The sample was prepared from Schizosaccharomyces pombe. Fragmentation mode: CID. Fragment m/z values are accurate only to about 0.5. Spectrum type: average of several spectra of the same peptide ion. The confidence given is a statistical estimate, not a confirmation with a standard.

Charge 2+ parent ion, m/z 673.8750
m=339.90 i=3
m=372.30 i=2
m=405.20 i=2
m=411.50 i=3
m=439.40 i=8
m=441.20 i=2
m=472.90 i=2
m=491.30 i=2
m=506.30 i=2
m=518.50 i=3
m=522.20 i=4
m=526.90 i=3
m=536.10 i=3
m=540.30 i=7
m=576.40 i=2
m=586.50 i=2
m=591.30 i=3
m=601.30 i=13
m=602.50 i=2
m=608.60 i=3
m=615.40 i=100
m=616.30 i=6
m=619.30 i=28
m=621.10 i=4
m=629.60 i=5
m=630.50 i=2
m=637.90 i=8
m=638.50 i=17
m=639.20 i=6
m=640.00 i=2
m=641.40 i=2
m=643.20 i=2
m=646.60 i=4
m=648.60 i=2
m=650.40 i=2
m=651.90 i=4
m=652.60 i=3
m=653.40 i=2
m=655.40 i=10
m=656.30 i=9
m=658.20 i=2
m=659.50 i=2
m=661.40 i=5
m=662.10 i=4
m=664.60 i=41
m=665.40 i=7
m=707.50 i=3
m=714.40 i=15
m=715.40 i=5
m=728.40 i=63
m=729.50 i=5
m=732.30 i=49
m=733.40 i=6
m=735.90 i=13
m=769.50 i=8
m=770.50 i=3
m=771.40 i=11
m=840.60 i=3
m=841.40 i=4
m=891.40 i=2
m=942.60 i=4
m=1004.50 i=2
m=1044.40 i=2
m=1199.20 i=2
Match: IYQTLIPSQQR (99%)
Modified residues: none | Elemental formula: C60H99N17O18 | Calculated mass: 1345.7354 Da | Explained intensity: 61% | Cleavages seen: 4 of 10 | From protein: Mediator of RNA polymerase II transcription subunit 18 (med18, O14198) | Location: 140-150 | Organism: Schizosaccharomyces pombe
Matched peaks:
405.20  b3
506.30  b4
601.30  b5-H2O
615.40  y5
616.30  y5+i
619.30  b5
664.60  prec-H2O^2
714.40  b6-H2O
728.40  y6
729.50  y6+i
732.30  b6
733.40  b6+i
841.40  y7
942.60  y8